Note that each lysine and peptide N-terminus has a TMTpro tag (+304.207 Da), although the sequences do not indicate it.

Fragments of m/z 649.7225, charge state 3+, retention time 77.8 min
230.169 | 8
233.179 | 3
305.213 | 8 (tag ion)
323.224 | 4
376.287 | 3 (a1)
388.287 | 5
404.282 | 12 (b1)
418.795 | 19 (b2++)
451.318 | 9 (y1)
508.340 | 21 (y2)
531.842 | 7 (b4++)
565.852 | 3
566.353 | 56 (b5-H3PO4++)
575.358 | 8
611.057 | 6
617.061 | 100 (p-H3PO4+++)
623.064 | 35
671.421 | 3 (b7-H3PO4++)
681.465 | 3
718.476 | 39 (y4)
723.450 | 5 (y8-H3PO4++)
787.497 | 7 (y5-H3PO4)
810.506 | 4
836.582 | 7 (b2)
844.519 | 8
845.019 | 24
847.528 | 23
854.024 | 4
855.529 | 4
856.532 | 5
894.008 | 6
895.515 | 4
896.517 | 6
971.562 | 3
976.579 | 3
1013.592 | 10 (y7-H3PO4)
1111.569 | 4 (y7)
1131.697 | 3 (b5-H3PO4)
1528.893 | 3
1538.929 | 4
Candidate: VKPES[Phospho]PIGK (prob. 0.99)
Elemental formula: C67[13C]21H151N14[15N]6O25P | Calculated mass: 1946.1424 Da | Precursor error: +1.7 ppm | Explained intensity: 64% | Cleavages seen: 6 of 8 | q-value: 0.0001 | Measured neutral mass: 1946.146 Da | Order taken from the database: P3-E4, P6-I7

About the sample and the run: Recorded for this sample: fraction: 1. Proteins were digested with trypsin. Acquired with HCD fragmentation.